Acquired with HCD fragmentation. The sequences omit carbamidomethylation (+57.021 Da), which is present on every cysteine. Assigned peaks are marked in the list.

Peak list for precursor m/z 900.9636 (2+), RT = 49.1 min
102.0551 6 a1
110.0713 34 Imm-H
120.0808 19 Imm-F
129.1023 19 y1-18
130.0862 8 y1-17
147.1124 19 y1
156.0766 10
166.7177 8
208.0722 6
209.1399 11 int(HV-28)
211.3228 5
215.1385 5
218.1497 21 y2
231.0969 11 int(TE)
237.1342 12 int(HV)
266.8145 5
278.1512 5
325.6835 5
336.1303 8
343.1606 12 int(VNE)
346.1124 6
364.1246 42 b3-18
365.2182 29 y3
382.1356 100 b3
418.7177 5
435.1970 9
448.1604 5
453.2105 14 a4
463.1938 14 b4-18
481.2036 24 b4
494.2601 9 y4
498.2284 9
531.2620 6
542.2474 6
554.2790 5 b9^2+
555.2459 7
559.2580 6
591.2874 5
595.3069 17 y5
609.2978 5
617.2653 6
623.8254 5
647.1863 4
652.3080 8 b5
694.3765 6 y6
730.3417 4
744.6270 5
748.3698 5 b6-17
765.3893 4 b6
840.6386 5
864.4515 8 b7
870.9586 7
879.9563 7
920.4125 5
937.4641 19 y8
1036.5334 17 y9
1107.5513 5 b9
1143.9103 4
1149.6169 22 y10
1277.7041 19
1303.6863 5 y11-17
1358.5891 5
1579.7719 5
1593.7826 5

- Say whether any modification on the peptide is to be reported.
  Yes, the peptide bears carbamylation on K5.

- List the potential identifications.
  {"EDHVK[Carbamyl]LVNEVTEFAK": 0.99}